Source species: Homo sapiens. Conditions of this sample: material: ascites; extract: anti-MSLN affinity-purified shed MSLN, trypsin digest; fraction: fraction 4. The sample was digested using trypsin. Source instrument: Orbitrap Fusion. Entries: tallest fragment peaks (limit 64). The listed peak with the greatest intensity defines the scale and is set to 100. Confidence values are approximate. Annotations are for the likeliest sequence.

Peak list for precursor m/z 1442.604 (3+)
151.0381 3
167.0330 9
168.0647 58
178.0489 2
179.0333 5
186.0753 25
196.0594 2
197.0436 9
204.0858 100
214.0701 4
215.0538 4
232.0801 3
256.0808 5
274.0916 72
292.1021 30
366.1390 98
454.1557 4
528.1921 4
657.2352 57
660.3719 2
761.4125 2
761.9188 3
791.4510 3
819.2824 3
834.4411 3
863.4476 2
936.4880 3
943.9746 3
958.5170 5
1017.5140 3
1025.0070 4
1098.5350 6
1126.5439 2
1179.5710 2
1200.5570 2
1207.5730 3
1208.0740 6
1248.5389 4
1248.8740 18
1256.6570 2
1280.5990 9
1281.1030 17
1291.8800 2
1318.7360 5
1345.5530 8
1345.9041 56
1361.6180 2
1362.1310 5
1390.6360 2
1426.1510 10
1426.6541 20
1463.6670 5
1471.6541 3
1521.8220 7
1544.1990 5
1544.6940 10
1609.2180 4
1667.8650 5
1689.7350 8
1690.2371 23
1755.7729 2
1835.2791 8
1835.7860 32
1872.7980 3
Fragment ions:
791.45,y7
958.52,b8
168.06,ox HexNAc-2H2O
186.08,ox HexNAc-H2O
204.09,ox HexNAc
274.09,ox NeuAc-H2O
292.10,ox NeuAc
366.14,ox HexHexNAc
528.19,ox Hex2HexNAc
657.24,ox HexHexNAcNeuAc
761.41,Y1(2+)
834.44,Y1+Fuc(2+)
943.97,Y3(2+)
1025.01,Y4(2+)
1318.74,Y0
1521.82,Y1
1667.87,Y1+Fuc
761.92,Y1(2+) isotope
First choice: KWN(HexNAc5Hex6Fuc1NeuAc3)VTSLETLK
Probability correct: 0.90
Modified residues: an N-glycan of composition HexNAc5Hex6Fuc1NeuAc3 on N3
Molecular formula: C175H285N23O101
Cleavages seen: 2 of 10
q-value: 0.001
Species: Homo sapiens
Order not fixed by the main ion series: K1-V4, T5-E8, T9-K11